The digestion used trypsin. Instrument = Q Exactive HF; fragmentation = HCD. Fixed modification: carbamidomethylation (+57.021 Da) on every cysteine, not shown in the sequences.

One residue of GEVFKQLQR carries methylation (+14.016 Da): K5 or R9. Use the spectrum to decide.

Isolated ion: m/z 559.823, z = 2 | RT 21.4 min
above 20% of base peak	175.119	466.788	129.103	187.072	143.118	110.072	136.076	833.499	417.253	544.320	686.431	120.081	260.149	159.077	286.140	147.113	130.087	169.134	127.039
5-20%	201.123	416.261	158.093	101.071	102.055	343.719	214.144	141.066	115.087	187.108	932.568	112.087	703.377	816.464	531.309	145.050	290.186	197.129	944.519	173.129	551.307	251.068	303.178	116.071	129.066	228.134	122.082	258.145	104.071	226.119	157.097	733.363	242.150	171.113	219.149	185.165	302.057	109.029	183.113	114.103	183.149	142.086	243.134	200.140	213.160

It sits on K5: GEVFK[+14.0157]QLQR. Placement on K5 fits y1 at 175.119, y3 at 416.261 and y4 at 544.320; placement on R9 does not.

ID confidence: 90%
Fragment ions: y1 at 175.119, y7^2 at 466.788, b2 at 187.072, y6 at 833.499, y6^2 at 417.253, y4 at 544.320, y5 at 686.431, imm F at 120.081, a2 at 159.077, b3 at 286.140, y3 at 416.261, y1-17 at 158.093, imm Q at 101.071, imm E at 102.055, y5^2 at 343.719, y7 at 932.568, imm R-17 at 112.087, b6 at 703.377, b7 at 816.464, y8^2 at 531.309, internal FK[+14.0157] at 290.186, b8 at 944.519, precursor-17^2 at 551.307, y2 at 303.178, a3 at 258.145, internal QL at 242.150